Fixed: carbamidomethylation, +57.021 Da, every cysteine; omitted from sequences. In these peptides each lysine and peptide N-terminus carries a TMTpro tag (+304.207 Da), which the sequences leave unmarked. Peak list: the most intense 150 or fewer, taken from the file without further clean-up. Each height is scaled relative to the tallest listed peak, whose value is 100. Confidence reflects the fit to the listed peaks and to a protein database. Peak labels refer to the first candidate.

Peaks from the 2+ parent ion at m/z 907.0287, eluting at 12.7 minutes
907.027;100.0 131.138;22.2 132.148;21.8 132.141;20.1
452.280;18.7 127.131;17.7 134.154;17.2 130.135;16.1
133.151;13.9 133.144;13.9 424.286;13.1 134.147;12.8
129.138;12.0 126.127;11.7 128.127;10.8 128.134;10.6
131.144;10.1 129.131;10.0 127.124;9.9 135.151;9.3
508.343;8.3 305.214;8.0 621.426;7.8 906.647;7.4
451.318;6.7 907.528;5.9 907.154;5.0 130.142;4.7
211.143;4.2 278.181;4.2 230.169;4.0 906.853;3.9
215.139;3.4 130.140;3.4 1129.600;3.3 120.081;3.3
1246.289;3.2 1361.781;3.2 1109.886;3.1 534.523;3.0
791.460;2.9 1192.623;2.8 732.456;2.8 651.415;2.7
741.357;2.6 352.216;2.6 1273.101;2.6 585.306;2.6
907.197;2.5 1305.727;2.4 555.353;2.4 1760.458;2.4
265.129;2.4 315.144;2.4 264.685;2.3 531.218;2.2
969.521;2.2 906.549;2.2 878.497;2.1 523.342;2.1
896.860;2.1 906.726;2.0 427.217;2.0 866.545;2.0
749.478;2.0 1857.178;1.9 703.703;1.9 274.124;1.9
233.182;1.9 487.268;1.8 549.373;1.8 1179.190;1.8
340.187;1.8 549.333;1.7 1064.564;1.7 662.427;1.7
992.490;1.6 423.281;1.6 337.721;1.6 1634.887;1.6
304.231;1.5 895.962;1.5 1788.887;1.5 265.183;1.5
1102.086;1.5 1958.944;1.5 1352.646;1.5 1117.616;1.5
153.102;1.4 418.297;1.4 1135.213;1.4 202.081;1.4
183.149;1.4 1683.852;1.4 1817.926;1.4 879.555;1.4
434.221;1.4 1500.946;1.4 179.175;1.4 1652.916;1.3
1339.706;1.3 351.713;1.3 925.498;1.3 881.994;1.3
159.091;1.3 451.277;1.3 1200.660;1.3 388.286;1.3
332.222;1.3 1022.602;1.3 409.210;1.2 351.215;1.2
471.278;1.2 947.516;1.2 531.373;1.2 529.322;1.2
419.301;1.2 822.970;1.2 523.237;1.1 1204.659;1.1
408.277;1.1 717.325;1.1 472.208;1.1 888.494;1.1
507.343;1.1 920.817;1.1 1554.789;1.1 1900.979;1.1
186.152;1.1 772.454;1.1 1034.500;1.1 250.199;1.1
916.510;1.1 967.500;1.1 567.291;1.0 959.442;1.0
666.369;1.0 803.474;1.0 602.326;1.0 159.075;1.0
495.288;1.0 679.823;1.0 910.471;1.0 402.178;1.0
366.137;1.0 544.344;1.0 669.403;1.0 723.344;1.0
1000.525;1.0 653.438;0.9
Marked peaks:
  451.318 y1
  508.343 y2
  621.426 y3
  749.478 y4
  1022.602 y6
  1361.781 y9
  452.280 b1
  549.333 b2
  662.427 b3
  791.460 b4
  878.497 b5
  1064.564 b6
  1192.623 b7
  1305.727 b8
  732.456 y4-NH3
  424.286 a1
  907.027 precursor^2+
  340.187 int PLE
  402.178 int SWQ
  427.217 int PLES
  531.218 int ESWQ
  741.357 int PLESWQ
  120.081 imm F
  159.091 imm W
  305.214 whole tag
  126.127 tag reporter
  127.124 tag reporter
  127.131 tag reporter
  128.127 tag reporter
  128.134 tag reporter
  129.131 tag reporter
  129.138 tag reporter
  130.135 tag reporter
  130.140 tag reporter
  130.142 tag reporter
  131.138 tag reporter
  131.144 tag reporter
  132.141 tag reporter
  132.148 tag reporter
  133.144 tag reporter
  133.151 tag reporter
  134.147 tag reporter
  134.154 tag reporter
  135.151 tag reporter
  907.528 precursor^2+ isotope
Interpretation: FPLESWQIGK
Confidence: 0.99
Also possible: nothing close
Elemental formula: C74[13C]14H135N15[15N]4O21
Calculated mass: 1812.0431 Da
Error: -0.1 ppm
Backbone bonds with an ion: 9 of 9
Protein match: D-dopachrome decarboxylase (DDT, P30046)
Species: Homo sapiens
Neutral mass: 1812.043 Da
Specificity: one end was not made by the enzyme
Stretches of unproven order: none

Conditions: In terms of species, the sample is from Homo sapiens. Recorded for this sample: run type: fraction series; material: spinal cord tissue; extract: high-pH reversed-phase peptide fraction; fraction: 28. The protease used was trypsin. The mass spectrometer used was Orbitrap Astral, with HCD as the fragmentation method.